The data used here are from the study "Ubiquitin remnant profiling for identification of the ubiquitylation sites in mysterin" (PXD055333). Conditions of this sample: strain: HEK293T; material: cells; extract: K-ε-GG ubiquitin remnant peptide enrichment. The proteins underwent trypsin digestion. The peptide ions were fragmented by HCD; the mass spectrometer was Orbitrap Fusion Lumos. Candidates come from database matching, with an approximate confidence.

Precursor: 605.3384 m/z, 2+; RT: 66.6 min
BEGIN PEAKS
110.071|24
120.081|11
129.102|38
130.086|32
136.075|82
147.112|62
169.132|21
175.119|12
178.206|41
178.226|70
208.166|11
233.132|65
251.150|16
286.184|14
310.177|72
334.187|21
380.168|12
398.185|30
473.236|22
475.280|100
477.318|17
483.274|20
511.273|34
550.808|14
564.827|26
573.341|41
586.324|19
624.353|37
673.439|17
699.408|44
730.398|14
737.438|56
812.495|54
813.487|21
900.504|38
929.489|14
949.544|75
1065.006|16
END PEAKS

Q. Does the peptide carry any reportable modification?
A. Yes, it bears oxidation on M1.

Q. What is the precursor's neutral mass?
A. Neutral mass: 1208.662 Da; formula: (m/z − 1.00728) × 2.

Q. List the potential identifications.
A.
1. M[Oxidation]IHILLYYK [secure, 99%]

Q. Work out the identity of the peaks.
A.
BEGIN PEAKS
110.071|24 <Imm-H>
120.081|11 <none>
129.102|38 <y1-H2O>
130.086|32 <y1-NH3>
136.075|82 <Imm-Y>
147.112|62 <y1>
169.132|21 <none>
175.119|12 <none>
178.206|41 <none>
178.226|70 <none>
208.166|11 <none>
233.132|65 <a2>
251.150|16 <int. IH>
286.184|14 <none>
310.177|72 <y2>
334.187|21 <b3-CH4SO>
380.168|12 <none>
398.185|30 <b3>
473.236|22 <y3>
475.280|100 <y7 2+>
477.318|17 <int. IHIL>
483.274|20 <a4>
511.273|34 <b4>
550.808|14 <none>
564.827|26 <none>
573.341|41 <precursor-CH4SO 2+>
586.324|19 <y4>
624.353|37 <b5>
673.439|17 <b6-CH4SO>
699.408|44 <y5>
730.398|14 <none>
737.438|56 <b6>
812.495|54 <y6>
813.487|21 <none>
900.504|38 <b7>
929.489|14 <none>
949.544|75 <y7>
1065.006|16 <none>
END PEAKS